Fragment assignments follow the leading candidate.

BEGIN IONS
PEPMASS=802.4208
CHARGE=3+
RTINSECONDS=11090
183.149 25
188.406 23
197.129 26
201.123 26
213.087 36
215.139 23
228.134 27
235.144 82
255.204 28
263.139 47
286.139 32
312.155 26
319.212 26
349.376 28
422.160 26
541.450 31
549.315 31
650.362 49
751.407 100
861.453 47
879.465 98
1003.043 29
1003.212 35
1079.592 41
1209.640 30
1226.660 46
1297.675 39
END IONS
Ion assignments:
549.315	y5
650.362	y6 +T
751.407	y7 +T
879.465	y8 +Q
1079.592	y10 +TV
1226.660	y11 +F
1297.675	y12 +A
263.139	b2 +YV
861.453	y8-H2O
1209.640	y11-NH3
235.144	a2
201.123	internal TV
228.134	internal VQ
286.139	internal DGL
Proposed sequence: YVVDGLVNFTAFTVQTTGAVFR - 0.90
Chemical formula: C112H169N27O32 | Theoretical neutral mass: 2404.2427 Da | Precursor mass error: -0.9 ppm | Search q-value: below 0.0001 | Protein: NADH dehydrogenase I, subunit 5 (ndhF, Q8KEB5) | Precursor neutral mass: 2404.241 Da | Stretches of unproven order: Y1-V2, V3-T10, T13-V14, G18-R22

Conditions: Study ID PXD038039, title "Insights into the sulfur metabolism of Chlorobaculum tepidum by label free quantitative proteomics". The sample was prepared from Chlorobaculum tepidum TLS. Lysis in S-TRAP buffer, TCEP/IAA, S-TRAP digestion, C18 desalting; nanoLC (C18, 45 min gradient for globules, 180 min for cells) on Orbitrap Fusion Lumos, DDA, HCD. Experimental condition: material: whole cell lysate; time: 40 hours post incubation. Digestion: trypsin. The fragmentation method was HCD.